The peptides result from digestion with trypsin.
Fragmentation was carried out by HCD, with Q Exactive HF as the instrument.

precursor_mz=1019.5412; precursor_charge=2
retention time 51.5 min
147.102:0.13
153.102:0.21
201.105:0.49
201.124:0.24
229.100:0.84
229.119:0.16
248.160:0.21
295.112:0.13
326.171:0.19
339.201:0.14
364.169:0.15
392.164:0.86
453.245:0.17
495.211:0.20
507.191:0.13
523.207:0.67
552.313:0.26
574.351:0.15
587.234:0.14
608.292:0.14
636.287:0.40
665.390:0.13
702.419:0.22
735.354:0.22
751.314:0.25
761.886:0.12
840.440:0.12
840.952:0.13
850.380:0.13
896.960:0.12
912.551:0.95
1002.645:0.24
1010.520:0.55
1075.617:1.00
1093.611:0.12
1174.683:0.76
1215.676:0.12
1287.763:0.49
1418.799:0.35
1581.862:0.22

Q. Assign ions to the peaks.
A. int. PM-CO at 201.105; a2 at 201.124; int. PM at 229.100; b2 at 229.119; y2 at 248.160; int. MY at 295.112; b3 at 326.171; int. PLQ at 339.201; int. PMY at 392.164; int. PLQN at 453.245; int. PMYM at 523.207; int. PLQNV at 552.313; y5 at 574.351; int. PMYMI at 636.287; y6 at 702.419; int. PMYMIV at 735.354; b6 at 751.314; y15-NH3(2+) at 896.960; y8 at 912.551; parent-H2O(2+) at 1010.520; y9 at 1075.617; y10 at 1174.683; y11 at 1287.763; y12 at 1418.799; y13 at 1581.862

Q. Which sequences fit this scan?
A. DIPMYMIVYPLQNVITK (confidence 99%)

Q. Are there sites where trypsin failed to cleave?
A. Zero missed sites.